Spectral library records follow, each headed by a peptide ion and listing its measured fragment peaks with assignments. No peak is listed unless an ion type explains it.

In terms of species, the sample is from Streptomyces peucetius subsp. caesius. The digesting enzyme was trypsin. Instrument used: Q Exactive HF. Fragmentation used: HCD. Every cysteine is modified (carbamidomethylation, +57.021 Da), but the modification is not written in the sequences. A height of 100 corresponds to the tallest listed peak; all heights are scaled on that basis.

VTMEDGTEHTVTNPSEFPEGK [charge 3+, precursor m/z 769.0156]
```text
173.129:42 a(2)
183.113:10 b(2)-H2O
186.123:9 y(2)-H2O
199.107:6 int(PE-CO)
201.123:29 b(2)
204.135:38 y(2)
205.100:16 int(TM-CO)
227.102:9 int(PE)
233.095:12 int(TM)
261.090:9 int(ME)
284.125:7 int(PEG)
314.150:10 b(3)-H2O
430.230:100 y(4)
445.715:10 y(8)^2
461.203:7 b(4)
577.300:31 y(5)
706.343:7 y(6)
793.367:8 y(7)
865.401:7 y(16)^2
890.428:45 y(8)
1004.476:11 y(9)
1083.453:9 b(10)-H2O
1101.442:8 b(10)
1103.492:7 y(20)^2
1105.512:18 y(10)
1204.581:9 y(11)
1305.612:8 y(12)
1415.588:7 b(13)
```
Confidence: firm

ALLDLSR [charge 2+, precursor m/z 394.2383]
```text
60.045:1 imm S
86.097:100 imm L/I
112.088:2 imm R-NH3
157.134:75 a(2)
158.093:2 y(1)-NH3
173.129:12 int(LS-CO)
175.119:15 y(1)
183.113:2 int(LS-H2O)
185.129:21 b(2)
201.124:7 int(LS)
229.119:4 int(LD)
245.125:4 y(2)-NH3
262.152:4 y(2)
357.227:2 y(3)-H2O
375.236:28 y(3)
490.263:21 y(4)
586.320:1 y(5)-NH3
603.347:26 y(5)
```
Confidence: firm

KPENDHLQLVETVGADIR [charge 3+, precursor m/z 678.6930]
```text
175.119:23 y(1)
185.165:27 int(LV-CO)
213.159:22 int(LV)
226.154:6 b(2)
242.150:7 int(LQ)
288.203:100 y(2)
361.166:15 b(6)^2
417.704:12 b(7)^2
473.224:9 b(8)-NH3^2
481.739:53 b(8)^2
531.286:28 y(5)
538.279:17 b(9)^2
630.356:10 y(6)
721.326:8 b(6)
731.407:25 y(7)
860.446:35 y(8)
959.513:22 y(9)
1072.589:19 y(10)
```
Confidence: firm

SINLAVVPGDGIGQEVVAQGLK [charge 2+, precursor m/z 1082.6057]
```text
173.128:7 a(2)
185.130:4 int(LA)
200.139:7 int(IN-CO)
201.124:8 b(2)
228.134:20 int(IN)
270.109:3 int(PGD)
284.197:4 int(LAV)
297.155:6 b(3)-H2O
299.172:24 int(NLA)
315.167:29 b(3)
317.219:4 y(3)
341.220:3 int(INL)
353.218:4 int(VVPG)
367.235:5 int(AVVP)
398.240:15 int(NLAV)
400.255:6 a(4)
410.241:15 b(4)-H2O
428.252:15 b(4)
471.292:3 a(5)
481.277:38 b(5)-H2O
499.287:17 b(5)
516.315:10 y(5)
570.364:3 a(6)
580.347:20 b(6)-H2O
598.358:13 b(6)
615.383:7 y(6)
679.411:3 b(7)-H2O
680.399:4 b(7)-NH3
697.418:5 b(7)
714.447:5 y(7)
734.392:8 y(15)^2
843.491:4 y(8)
1028.571:13 y(10)
1198.682:16 y(12)
1370.726:7 y(14)
1449.756:6 y(15)-H2O
1450.769:8 b(15)
1467.782:100 y(15)
1566.852:19 y(16)
1665.909:6 y(17)
```
Confidence: firm

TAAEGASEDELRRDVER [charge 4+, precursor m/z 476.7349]
```text
145.097:100 a(2)
155.081:12 b(2)-H2O
173.092:73 b(2)
175.119:57 y(1)
244.130:8 b(3)
258.108:15 int(AEG)
358.202:16 y(8)^3
403.231:13 y(3)
468.566:9 y(11)^3
492.250:9 y(12)^3
511.252:8 y(13)^3
528.279:11 y(8)-NH3^2
554.268:22 y(14)^3
577.943:32 y(15)^3
585.798:8 y(9)-NH3^2
586.295:8 y(9)-NH3^2 iso1
657.329:16 y(5)-NH3
693.840:11 b(13)^2
702.347:10 y(11)^2
757.375:11 y(13)-H2O^2
757.862:27 y(13)-NH3^2
766.381:15 y(13)^2
766.879:24 y(13)^2 iso1
767.383:27 y(13)^2 iso2
```
Confidence: firm